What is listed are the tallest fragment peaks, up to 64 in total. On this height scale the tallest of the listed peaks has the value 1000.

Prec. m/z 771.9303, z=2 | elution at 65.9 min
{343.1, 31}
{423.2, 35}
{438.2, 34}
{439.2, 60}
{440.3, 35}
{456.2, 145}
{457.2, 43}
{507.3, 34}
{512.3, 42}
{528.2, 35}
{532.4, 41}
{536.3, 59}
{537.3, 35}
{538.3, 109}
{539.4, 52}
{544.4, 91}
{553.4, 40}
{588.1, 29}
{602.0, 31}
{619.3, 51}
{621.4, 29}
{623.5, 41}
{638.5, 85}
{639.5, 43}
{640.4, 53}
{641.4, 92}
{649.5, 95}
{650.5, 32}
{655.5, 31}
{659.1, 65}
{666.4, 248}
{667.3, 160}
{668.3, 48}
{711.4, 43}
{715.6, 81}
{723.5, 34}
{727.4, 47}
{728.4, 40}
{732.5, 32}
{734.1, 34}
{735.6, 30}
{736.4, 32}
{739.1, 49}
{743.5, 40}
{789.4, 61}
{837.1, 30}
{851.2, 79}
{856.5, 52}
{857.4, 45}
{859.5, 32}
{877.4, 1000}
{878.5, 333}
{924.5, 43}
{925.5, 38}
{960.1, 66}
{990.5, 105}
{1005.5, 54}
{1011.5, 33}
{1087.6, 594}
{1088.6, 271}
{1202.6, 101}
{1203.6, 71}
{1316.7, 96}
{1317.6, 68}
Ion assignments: 438.2 [b4-H2O+]; 456.2 [b4+]; 457.2 [b4+ isotope]; 536.3 [b5-NH3+]; 538.3 [y4+]; 539.4 [y4+ isotope]; 544.4 [y9++]; 553.4 [b5+]; 666.4 [b6+]; 667.3 [y5+]; 668.3 [y5+ isotope]; 715.6 [y12++]; 877.4 [y7+]; 878.5 [y7+ isotope]; 990.5 [y8+]; 1005.5 [b9+]; 1087.6 [y9+]; 1088.6 [y9+ isotope]; 1202.6 [y10+]; 1203.6 [y10+ isotope]; 1316.7 [y11+]; 1317.6 [y11+ isotope]
Peptide call: LLNDPLPLESYLR, probability 0.99
Mods: none
Calculated monoisotopic mass: 1541.8453 Da
Error: +0.5 ppm
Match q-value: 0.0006
Protein's organism: Trypanosoma cruzi

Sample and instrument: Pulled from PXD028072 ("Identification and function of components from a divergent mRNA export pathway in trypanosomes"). The biological material was derived from Trypanosoma cruzi Dm28c. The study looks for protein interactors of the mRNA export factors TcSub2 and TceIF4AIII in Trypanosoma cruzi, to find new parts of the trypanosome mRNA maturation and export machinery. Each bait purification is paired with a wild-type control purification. Experimental condition: strain: Dm28c; treatment: pull-down bait TcSub2. Protein digestion was performed with trypsin. Acquisition instrument: LTQ Orbitrap XL ETD. Fragment m/z values are accurate only to about 0.5.